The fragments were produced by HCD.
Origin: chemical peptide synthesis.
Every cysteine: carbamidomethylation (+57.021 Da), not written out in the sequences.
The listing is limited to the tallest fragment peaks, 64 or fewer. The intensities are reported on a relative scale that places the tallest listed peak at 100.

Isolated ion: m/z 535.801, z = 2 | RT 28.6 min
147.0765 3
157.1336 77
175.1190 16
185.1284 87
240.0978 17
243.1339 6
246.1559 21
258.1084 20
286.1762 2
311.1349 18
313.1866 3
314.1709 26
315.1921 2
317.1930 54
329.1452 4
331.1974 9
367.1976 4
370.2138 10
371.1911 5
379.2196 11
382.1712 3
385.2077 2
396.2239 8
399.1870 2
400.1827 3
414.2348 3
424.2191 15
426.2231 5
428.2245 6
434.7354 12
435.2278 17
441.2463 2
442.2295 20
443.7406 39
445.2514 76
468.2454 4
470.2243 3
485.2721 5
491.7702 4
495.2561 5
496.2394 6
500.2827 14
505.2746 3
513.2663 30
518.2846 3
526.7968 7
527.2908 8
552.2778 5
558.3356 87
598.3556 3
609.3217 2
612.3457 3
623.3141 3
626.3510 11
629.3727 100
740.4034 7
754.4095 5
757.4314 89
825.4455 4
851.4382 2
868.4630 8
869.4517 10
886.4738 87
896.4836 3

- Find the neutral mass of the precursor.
  The expression (m/z − 1.00728) × 2 evaluates to 1069.587 Da.

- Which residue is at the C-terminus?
  It is arginine (R).

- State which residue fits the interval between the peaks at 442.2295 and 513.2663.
  Gap of 71.0368 observed, consistent with residue mass 71.0371 for alanine (A).

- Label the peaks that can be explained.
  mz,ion
175.1190,y1+ +R
246.1559,y2+ +A
317.1930,y3+ +A
445.2514,y4+ +Q
558.3356,y5+ +L
629.3727,y6+ +A
315.1921,y6++
757.4314,y7+ +Q
379.2196,y7++
886.4738,y8+ +E
443.7406,y8++
500.2827,y9++ +L
185.1284,b2+ +AL
314.1709,b3+ +E
442.2295,b4+ +Q
513.2663,b5+ +A
626.3510,b6+ +L
754.4095,b7+ +Q
825.4455,b8+ +A
896.4836,b9+ +A
428.2245,y4-NH3+
612.3457,y6-NH3+
740.4034,y7-NH3+
868.4630,y8-H2O+
869.4517,y8-NH3+
434.7354,y8-H2O++
435.2278,y8-NH3++
491.7702,y9-NH3++
424.2191,b4-H2O+
495.2561,b5-H2O+
496.2394,b5-NH3+
609.3217,b6-NH3+
157.1336,a2+
286.1762,a3+
414.2348,a4+
485.2721,a5+
598.3556,a6+
526.7968,precursor-H2O++
527.2908,precursor-NH3++
240.0978,EQ-H2O internal
243.1339,LE internal
258.1084,EQ internal
311.1349,EQA-H2O internal
313.1866,QAL internal
329.1452,EQA internal
371.1911,LEQ internal
441.2463,QALQ internal

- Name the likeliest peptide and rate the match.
  ALEQALQAAR
Estimated probability: 0.99

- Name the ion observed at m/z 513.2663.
  The ion observed at m/z 513.2663 is b5+. It represents the first 5 residues (ALEQA), charge 1+.